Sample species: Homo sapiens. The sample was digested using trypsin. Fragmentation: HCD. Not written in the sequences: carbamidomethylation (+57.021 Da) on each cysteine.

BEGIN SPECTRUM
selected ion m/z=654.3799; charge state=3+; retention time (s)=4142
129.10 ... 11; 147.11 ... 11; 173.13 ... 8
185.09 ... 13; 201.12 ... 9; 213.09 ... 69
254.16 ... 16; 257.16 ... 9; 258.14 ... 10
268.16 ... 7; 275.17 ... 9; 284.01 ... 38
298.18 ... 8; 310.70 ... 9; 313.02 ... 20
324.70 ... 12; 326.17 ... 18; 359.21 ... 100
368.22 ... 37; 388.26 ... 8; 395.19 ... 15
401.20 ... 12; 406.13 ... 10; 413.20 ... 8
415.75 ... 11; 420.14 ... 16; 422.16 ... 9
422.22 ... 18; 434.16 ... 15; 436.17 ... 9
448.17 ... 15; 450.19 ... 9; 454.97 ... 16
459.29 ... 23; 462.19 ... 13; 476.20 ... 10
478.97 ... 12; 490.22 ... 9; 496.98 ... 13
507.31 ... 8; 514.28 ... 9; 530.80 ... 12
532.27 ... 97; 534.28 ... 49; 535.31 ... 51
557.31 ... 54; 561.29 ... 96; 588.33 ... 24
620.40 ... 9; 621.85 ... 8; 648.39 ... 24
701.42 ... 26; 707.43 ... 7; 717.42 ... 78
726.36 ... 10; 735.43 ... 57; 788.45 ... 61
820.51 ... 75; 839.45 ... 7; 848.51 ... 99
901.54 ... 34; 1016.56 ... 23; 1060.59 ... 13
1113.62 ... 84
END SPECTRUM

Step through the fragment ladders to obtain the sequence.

Precursor (3+) at m/z 654.3799: neutral mass 1960.118 Da.

Starting from water plus a proton (19.018), the y series reads from the C-terminus:
y1 147.11: +128.09 = K
y2 275.17: +128.06 = Q
y3 388.26: +113.09 = L/I
y4 459.29: +71.03 = A
y5 588.33: +129.04 = E
y6 701.42: +113.09 = L/I
y7 788.45: +87.03 = S
y8 901.54: +113.09 = L/I
y9 1016.56: +115.02 = D
y10 1113.62: +97.06 = P
What is left from the last y ion to MH+: 847.51 = a gap of unknown composition

With a proton (1.007) as the starting point, the b ladder from the N-terminus reads:
b ion 422.22: +421.21 = a gap of unknown composition
b ion 535.31: +113.09 = L/I
b ion 648.39: +113.08 = L/I
b ion 735.43: +87.04 = S
b ion 848.51: +113.08 = L/I
b ion 1060.59: +212.08 = tentatively D + P, order unknown

Partial sequence: (421.21 Da)LLSLPDLSLEALQK. I and L are not distinguished.

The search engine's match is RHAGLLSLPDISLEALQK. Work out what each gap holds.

The gap of 421.21 is RHAG, calculated 421.219.
Peptide mass: 1960.111 Da (calculated).

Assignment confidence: 99%
Peak assignments:
- y1-H2O, 129.10
- y1, 147.11
- LS-CO internal, 173.13
- PD-CO internal, 185.09
- LS internal, 201.12
- PD internal, 213.09
- y2-H2O, 257.16
- y2-NH3, 258.14
- b5(2+), 268.16
- y2, 275.17
- SLP internal, 298.18
- b6(2+), 324.70
- LPD internal, 326.17
- b7-H2O(2+), 359.21
- b7(2+), 368.22
- y3, 388.26
- SLEA internal, 401.20
- SLPD internal, 413.20
- b8-H2O(2+), 415.75
- b4, 422.22
- y4, 459.29
- a5, 507.31
- b10(2+), 530.80
- b5, 535.31
- y10(2+), 557.31
- y5, 588.33
- a6, 620.40
- b12-H2O(2+), 621.85
- b6, 648.39
- y6, 701.42
- a7, 707.43
- b7-H2O, 717.42
- b7, 735.43
- y7, 788.45
- a8, 820.51
- b8, 848.51
- y8, 901.54
- y9, 1016.56
- b10, 1060.59
- y10, 1113.62